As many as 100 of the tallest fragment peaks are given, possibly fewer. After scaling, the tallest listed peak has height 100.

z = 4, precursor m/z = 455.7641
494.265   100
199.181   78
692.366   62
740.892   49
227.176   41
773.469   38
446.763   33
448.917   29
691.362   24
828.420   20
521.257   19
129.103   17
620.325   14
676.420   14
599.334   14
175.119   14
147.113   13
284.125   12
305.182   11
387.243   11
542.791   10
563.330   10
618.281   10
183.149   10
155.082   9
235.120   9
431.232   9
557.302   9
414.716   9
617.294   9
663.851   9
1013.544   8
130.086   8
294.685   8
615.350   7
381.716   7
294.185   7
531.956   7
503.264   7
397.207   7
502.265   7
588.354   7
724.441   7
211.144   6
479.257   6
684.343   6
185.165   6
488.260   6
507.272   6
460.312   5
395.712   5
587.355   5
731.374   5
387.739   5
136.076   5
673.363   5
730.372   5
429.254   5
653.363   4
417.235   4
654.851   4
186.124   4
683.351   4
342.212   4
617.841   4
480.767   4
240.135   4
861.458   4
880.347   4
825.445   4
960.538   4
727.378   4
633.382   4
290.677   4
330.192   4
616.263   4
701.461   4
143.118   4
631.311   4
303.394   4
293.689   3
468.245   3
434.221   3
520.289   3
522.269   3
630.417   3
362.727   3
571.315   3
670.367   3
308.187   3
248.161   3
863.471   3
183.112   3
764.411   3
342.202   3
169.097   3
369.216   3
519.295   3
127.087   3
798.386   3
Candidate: LLLPGELAK(cam)HAVSEGTK
Match confidence: fairly high, 90%
Formula: C81H138N22O25
Fragment assignments:
127.087  int PG-CO
129.103  y(1)-H2O
130.086  y(1)-NH3
147.113  y(1)
155.082  int PG
183.149  int LP-CO
199.181  a(2)
211.144  int LP
227.176  b(2)
248.161  y(2)
284.125  int PGE
305.182  y(3)
397.207  int LPGE
414.716  y(8)^2
434.221  y(4)
468.245  int PGELA
494.265  y(14)^3
507.272  y(9)^2
521.257  y(5)
531.956  y(15)^3
542.791  y(10)^2
599.334  y(11)^2
620.325  y(6)
653.363  int PGELAK(cam)
654.851  y(12)-H2O^2
663.851  y(12)^2
691.362  y(7)
692.366  y(13)^2
740.892  y(14)^2
828.420  y(8)
1013.544  y(9)

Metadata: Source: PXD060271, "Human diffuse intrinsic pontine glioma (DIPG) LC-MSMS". Derived from Homo sapiens. Whole cell lysates pulled down with anti-Flag affinity gel; eluates run on SDS-PAGE, Coomassie-stained, all bands excised and in-gel digested; LC-MS/MS on Q Exactive HF; proteins searched against human UniProt at 1% FDR. Recorded for this sample: material: cells; extract: anti-Flag immunoprecipitation. Proteolysis was carried out with trypsin. Fragmentation by HCD; spectra measured on Q Exactive HF.